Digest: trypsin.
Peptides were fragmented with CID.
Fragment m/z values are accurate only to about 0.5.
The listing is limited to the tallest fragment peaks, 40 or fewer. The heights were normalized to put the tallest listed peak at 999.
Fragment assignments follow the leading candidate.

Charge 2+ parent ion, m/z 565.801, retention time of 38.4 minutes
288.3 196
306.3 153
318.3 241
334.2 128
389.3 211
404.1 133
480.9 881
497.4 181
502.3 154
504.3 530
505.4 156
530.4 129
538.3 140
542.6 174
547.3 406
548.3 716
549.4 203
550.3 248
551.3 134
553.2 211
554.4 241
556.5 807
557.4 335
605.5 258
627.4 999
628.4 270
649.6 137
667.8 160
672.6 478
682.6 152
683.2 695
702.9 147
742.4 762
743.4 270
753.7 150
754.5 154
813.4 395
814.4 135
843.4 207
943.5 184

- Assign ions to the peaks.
  y4 530.4 | y5 627.4 | y6 742.4 | y7 813.4 | y8 2+ 480.9 | b3 318.3 | b4 389.3 | b5 504.3 | y8-NH3 943.5 | prec-H2O 2+ 556.5 | b5 13C 505.4 | y5 13C 628.4 | y6 13C 743.4 | y7 13C 814.4

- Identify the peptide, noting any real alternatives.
  GLFADPVQQR (99%)

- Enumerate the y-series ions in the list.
  y4, y5, y6, y7 and y8.

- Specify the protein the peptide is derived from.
  Cilia- and flagella-associated protein 44 (CFAP44, A8J1V4), residues 1715 to 1724; the same sequence is also encoded elsewhere (other genes: 1).

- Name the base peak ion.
  Assignment for m/z 627.4: y5, i.e. the last 5 residues (PVQQR), charge 1+.